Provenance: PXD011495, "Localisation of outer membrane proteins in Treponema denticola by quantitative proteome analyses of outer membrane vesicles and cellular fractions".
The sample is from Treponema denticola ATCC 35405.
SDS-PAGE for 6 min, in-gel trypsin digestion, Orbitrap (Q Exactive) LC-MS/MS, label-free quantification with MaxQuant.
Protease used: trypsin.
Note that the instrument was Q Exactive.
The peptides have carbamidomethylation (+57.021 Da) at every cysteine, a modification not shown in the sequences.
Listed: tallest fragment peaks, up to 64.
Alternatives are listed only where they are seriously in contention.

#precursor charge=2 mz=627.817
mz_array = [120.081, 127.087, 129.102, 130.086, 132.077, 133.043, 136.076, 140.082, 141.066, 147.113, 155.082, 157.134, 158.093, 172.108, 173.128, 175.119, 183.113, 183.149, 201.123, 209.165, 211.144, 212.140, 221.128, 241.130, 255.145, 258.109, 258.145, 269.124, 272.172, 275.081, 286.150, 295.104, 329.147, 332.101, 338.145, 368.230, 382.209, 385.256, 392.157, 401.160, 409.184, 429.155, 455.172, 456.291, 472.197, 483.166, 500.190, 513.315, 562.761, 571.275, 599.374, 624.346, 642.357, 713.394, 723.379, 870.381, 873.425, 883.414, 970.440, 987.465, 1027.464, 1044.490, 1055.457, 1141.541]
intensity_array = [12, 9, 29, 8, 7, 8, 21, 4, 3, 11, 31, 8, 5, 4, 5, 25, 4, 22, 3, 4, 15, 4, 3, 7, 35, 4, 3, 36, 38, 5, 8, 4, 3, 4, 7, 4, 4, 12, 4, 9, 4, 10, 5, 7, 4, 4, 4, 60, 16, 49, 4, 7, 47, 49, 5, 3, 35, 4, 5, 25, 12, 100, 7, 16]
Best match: LPGNCAEGALPR, probability 99%
Modified residues: only the fixed ones; Chemical formula: C52H87N17O17S; Monoisotopic mass: 1253.6187 Da; Matched intensity: 77%; Backbone bonds with an ion: 11 of 11; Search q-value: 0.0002; Protein: Valine--tRNA ligase (valS, Q73MZ2); Protein positions: 720-731; Protein's organism: Treponema denticola; Measured neutral mass: 1253.619 Da; Stretches of unproven order: none
Fragment annotation: {"PG-CO internal": 127.087, "Imm-C(cam)": 133.043, "PG internal": 155.082, "y1-NH3": 158.093, "y1": 175.119, "a2": 183.149, "b2": 211.144, "y2-NH3": 255.145, "AEG internal": 258.109, "PGN internal": 269.124, "y2": 272.172, "NC internal": 275.081, "AEGA internal": 329.147, "GNC internal": 332.101, "y3-NH3": 368.230, "b4": 382.209, "y3": 385.256, "PGNC internal": 429.155, "y4": 456.291, "PGNCA internal": 500.190, "y5": 513.315, "y11-NH3²⁺": 562.761, "y11²⁺": 571.275, "y6-H2O": 624.346, "y6": 642.357, "y7": 713.394, "b9": 870.381, "y8": 873.425, "y9-NH3": 970.440, "y9": 987.465, "y10-NH3": 1027.464, "y10": 1044.490, "y11": 1141.541}